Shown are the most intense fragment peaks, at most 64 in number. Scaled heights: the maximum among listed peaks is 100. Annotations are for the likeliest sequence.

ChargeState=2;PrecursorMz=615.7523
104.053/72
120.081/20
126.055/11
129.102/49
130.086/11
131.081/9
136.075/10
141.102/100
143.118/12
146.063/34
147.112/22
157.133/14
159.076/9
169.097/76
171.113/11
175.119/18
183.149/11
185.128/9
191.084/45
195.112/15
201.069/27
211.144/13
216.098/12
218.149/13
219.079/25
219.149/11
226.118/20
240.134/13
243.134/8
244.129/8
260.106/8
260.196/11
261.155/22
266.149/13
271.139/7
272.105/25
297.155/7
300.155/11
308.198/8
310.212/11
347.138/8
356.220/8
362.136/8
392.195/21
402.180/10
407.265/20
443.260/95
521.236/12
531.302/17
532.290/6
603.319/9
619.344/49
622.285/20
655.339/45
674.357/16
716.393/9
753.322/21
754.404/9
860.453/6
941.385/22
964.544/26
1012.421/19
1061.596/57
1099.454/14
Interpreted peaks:
* 147.11 = y1
* 261.16 = y2
* 392.20 = y3
* 521.24 = y4
* 622.29 = y5
* 753.32 = y6
* 941.39 = y8
* 1012.42 = y9
* 1099.45 = y10
* 219.08 = b2
* 347.14 = b4
* 129.10 = y1-H2O
* 130.09 = y1-NH3
* 244.13 = y2-NH3
* 201.07 = b2-H2O
* 272.11 = b3-H2O
* 191.08 = a2
* 216.10 = internal SAG
* 260.11 = internal AGM
* 362.14 = internal MTE
* 104.05 = imm M
Candidates:
1) MSAGMMTEMNK 99%
Calculated mass: 1229.4913 Da | Error: -1.0 ppm | Matched intensity: 35% | Bond coverage: 10 of 10 | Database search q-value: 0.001 | Protein match: Uncharacterized protein (PCOR1329_LOCUS73929, A0ABN9XB87) | Residues: 56-66 | Precursor neutral mass: 1229.490 Da | Stretches of unproven order: none

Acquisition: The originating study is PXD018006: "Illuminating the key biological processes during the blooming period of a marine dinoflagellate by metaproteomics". organism=Prorocentrum donghaiense. Experimental condition: material: cells (field phytoplankton); setting: coastal sea, dinoflagellate bloom area; extract: tryptic peptides, high-pH reversed-phase fraction. Peptides were generated by digestion with trypsin. Instrument: Q Exactive HF (fragmentation by HCD).